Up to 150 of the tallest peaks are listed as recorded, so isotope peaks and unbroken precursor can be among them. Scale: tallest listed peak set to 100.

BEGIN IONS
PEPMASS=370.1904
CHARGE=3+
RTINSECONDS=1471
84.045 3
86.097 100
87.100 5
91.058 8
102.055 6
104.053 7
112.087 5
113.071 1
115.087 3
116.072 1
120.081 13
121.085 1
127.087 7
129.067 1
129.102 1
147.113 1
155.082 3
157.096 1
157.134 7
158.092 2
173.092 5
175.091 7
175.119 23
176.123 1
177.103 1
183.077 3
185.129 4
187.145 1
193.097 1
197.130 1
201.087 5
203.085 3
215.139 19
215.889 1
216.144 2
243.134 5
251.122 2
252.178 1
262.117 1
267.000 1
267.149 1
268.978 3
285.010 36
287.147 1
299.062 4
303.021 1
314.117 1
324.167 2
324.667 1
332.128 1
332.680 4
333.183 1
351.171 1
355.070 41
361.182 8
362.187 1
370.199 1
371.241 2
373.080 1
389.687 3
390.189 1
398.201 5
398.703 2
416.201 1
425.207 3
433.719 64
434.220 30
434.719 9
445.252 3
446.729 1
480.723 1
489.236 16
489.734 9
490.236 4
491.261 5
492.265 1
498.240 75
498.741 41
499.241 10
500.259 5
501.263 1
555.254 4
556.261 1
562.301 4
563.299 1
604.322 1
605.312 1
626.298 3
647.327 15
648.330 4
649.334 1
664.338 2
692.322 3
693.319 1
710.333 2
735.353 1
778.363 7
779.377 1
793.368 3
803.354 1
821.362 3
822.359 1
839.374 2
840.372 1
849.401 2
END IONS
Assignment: IEAMFRGER
Reliability: 99%
Molecular formula: C47H77N15O14S; Theoretical neutral mass: 1107.5495 Da; Precursor mass error: -0.1 ppm; Bonds covered: 6 of 8; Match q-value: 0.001; Species: Frankia alni; Measured neutral mass: 1107.549 Da; Order not shown by the fragments: F5-R6, G7-E8
Peak assignments: 84.045 [imm. E-H2O], 86.097 [imm. L/I], 87.100 [imm. L/I isotope], 102.055 [imm. E], 104.053 [imm. M], 112.087 [imm. R-NH3], 120.081 [imm. F], 121.085 [imm. F isotope], 158.092 [y1-NH3], 173.092 [int EA-CO], 175.091 [int AM-CO], 175.119 [y1], 176.123 [y1 isotope], 183.077 [int EA-H2O], 201.087 [int EA], 203.085 [int AM], 215.139 [a2], 216.144 [a2 isotope], 243.134 [b2], 314.117 [int EAM-H2O], 324.167 [y5-NH3++], 324.667 [y5-NH3++ isotope], 332.128 [int EAM], 332.680 [y5++], 333.183 [y5++ isotope], 361.182 [y3], 362.187 [y3 isotope], 389.687 [y6-NH3++], 390.189 [y6-NH3++ isotope], 398.201 [y6++], 398.703 [y6++ isotope], 425.207 [y7-NH3++], 433.719 [y7++], 434.220 [y7++ isotope], 434.719 [y7++ 2nd isotope], 489.236 [y8-H2O++], 489.734 [y8-H2O++ isotope], 490.236 [y8-H2O++ 2nd isotope], 498.240 [y8++], 498.741 [y8++ isotope], 499.241 [y8++ 2nd isotope], 500.259 [y4-NH3], 501.263 [y4-NH3 isotope], 647.327 [y5-NH3], 648.330 [y5-NH3 isotope], 649.334 [y5-NH3 2nd isotope], 778.363 [y6-NH3], 849.401 [y7-NH3]

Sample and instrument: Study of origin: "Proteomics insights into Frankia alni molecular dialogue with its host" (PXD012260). The material is from Frankia alni ACN14a. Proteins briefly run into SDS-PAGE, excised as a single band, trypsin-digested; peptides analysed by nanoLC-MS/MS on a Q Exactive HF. Conditions of this sample: strain: ACN14a. Cleaved with trypsin.